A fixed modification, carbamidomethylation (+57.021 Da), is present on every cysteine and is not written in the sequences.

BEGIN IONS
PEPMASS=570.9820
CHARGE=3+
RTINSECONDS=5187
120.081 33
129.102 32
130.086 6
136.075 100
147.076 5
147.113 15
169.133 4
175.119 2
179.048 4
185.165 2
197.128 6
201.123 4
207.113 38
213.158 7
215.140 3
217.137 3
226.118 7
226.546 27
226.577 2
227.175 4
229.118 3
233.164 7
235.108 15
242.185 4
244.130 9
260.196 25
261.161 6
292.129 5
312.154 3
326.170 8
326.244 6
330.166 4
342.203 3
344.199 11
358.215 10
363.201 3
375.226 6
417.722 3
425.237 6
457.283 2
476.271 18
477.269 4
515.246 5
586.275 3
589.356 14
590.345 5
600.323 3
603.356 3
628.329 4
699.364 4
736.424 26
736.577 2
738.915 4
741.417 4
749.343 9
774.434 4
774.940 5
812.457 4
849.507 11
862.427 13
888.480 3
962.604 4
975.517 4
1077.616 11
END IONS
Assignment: YAGVDKDILFLTDLK (99%)
Calculated mass: 1709.9240 Da
Bond coverage: 13 of 14
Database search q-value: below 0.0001
Protein match: Glycosyltransferase (Ferpe_0502, H9UAU7)
Residues: 278-292
Organism: Fervidobacterium pennivorans
Order not fixed by the main ion series: V4-D5
Marked peaks:
mz,ion
136.075,immonium Y
207.113,a2
120.081,immonium F
129.102,y1-H2O
736.424,y6
260.196,y2
476.271,y4
147.113,y1
235.108,b2
589.356,y5
862.427,b8
1077.616,y9
849.507,y7
749.343,b7
244.130,int. DK
233.164,int. LF-CO
130.086,y1-NH3
375.226,y3
261.161,int. LF
197.128,int. LT-H2O
774.940,y14^2+ M+1
292.129,b3
738.915,y13^2+
330.166,int. LTD
774.434,y14^2+
975.517,b9
962.604,y8
242.185,y2-H2O
227.175,int. IL
201.123,int. DI-CO
229.118,int. DI
603.356,y10^2+
215.140,int. LT
312.154,int. LTD-H2O
342.203,int. DIL

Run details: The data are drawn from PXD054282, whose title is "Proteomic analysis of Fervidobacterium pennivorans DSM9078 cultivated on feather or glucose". Species sampled: Fervidobacterium pennivorans DSM 9078. Recorded for this sample: strain: DSM 9078; genome: CP003260. The proteins were cleaved with trypsin. Which instrument? Orbitrap Exploris 480.